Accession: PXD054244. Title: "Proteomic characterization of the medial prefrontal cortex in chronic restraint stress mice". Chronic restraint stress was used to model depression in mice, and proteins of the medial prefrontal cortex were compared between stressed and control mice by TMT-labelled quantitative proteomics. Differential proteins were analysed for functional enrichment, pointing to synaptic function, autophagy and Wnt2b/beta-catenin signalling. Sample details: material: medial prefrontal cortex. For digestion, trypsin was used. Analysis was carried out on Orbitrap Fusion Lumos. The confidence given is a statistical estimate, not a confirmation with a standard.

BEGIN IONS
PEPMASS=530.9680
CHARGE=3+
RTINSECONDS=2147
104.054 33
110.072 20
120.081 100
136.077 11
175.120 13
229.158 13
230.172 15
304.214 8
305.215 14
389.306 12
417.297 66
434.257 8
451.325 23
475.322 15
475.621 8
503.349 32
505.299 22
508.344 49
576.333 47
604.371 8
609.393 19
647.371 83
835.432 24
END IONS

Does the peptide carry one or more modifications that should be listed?
Yes, record a TMTpro tag on the N-terminus and a TMTpro tag on K10.

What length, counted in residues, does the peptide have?
Residue count: 10.

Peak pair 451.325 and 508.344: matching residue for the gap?
The residue mass of glycine (G) is 57.021, which matches the gap of 57.019.

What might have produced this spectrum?
(+304.21)-EAAAMGFTGK(+304.21) (0.99)

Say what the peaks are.
immonium M 104.05, immonium F 120.08, intact tag 305.22, b(1) 434.26, y(1) 451.33, b(2) 505.30, y(2) 508.34, b(3) 576.33, y(3) 609.39, b(4) 647.37, b(6) 835.43